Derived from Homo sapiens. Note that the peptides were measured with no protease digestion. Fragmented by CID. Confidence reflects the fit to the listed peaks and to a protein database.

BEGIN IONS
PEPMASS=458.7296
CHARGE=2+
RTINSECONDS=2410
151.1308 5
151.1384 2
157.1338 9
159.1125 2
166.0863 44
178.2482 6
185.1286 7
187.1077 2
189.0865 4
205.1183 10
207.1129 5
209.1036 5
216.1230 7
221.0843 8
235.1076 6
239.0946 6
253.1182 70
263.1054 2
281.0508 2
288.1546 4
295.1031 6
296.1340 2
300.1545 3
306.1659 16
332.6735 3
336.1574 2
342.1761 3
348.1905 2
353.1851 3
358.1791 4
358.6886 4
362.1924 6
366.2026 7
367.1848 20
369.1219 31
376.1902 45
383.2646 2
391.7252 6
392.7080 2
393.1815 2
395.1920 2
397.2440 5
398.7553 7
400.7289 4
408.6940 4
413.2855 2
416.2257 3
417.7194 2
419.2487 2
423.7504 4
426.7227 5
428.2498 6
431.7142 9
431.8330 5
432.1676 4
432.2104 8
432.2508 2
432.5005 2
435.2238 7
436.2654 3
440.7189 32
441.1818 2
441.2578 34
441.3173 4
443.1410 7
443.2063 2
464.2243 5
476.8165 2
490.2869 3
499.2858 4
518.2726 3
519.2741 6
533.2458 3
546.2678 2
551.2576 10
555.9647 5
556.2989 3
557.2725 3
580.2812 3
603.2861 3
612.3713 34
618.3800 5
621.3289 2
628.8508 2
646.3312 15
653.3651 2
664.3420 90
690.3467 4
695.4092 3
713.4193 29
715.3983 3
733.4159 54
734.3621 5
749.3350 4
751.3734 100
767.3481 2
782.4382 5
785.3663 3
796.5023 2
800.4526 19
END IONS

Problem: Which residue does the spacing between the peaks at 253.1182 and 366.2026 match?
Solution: The spacing of 113.0844 matches leucine or isoleucine (L/I), whose residue mass is 113.0841.

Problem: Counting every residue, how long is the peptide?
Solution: The peptide is 9 residues long.

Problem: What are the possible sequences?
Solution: AHSPASLSF (prob. 99%)

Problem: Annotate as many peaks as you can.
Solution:
* 166.0863 = y(1)
* 209.1036 = b(2)
* 235.1076 = y(2)-H2O
* 253.1182 = y(2)
* 288.1546 = SLS internal
* 296.1340 = b(3)
* 332.6735 = b(7)²⁺
* 348.1905 = y(3)-H2O
* 366.2026 = y(3)
* 367.1848 = b(8)-H2O²⁺
* 376.1902 = b(8)²⁺
* 435.2238 = y(4)-H2O
* 464.2243 = b(5)
* 533.2458 = b(6)-H2O
* 551.2576 = b(6)
* 621.3289 = y(6)
* 646.3312 = b(7)-H2O
* 664.3420 = b(7)
* 690.3467 = y(7)-H2O
* 751.3734 = b(8)
Apparently also in the isolation window: ALDKALTSV (2+, m/z 459.27): b(2) 185.1286, y(2) 205.1183, b(3) 300.1545, y(3) 306.1659, y(4) 419.2487, b(4) 428.2498, y(5) 490.2869, b(5) 499.2858, b(6) 612.3713, y(6) 618.3800, b(7) 713.4193, b(8) 800.4526